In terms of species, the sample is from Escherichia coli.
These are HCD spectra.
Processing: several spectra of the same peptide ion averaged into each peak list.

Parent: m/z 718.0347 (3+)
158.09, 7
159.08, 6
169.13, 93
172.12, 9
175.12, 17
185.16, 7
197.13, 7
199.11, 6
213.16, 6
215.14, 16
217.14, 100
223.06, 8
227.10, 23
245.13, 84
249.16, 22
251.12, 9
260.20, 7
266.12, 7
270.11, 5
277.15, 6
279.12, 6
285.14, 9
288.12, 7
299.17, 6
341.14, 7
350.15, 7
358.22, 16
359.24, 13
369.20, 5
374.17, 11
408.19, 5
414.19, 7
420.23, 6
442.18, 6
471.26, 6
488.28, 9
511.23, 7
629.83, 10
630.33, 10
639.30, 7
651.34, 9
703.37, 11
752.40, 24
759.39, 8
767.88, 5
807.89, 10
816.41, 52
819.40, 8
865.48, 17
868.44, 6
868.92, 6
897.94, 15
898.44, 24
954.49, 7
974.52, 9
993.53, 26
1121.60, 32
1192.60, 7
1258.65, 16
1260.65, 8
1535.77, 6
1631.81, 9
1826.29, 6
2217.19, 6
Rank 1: IMIYPEFHQQITYEALR 0.99
Modifications: none
Formula: C100H150N24O27S
Monoisotopic mass: 2151.0823 Da
Bonds covered: 14 of 16
Residues the ladder does not order: I1-M2, A15-L16
Labelled peaks: 158.09 -> y1-NH3+, 175.12 -> y1+, 197.13 -> internal IT-H2O, 199.11 -> internal PE-CO, 215.14 -> internal IT, 217.14 -> a2+, 227.10 -> internal PE, 245.13 -> b2+, 249.16 -> internal IY-CO, 266.12 -> internal HQ, 277.15 -> internal IY, 285.14 -> internal FH, 358.22 -> b3+, 359.24 -> y3+, 374.17 -> internal PEF, 408.19 -> internal MIY, 471.26 -> y4-NH3+, 488.28 -> y4+, 511.23 -> internal PEFH, 629.83 -> y10++, 630.33 -> y10++ M+1, 639.30 -> internal PEFHQ, 651.34 -> y5+, 703.37 -> y11++, 752.40 -> y6+, 767.88 -> y12++, 807.89 -> y13-NH3++, 816.41 -> y13++, 865.48 -> y7+, 897.94 -> y14++, 898.44 -> y14++ M+1, 954.49 -> y15++, 993.53 -> y8+, 1121.60 -> y9+, 1258.65 -> y10+, 1631.81 -> y13+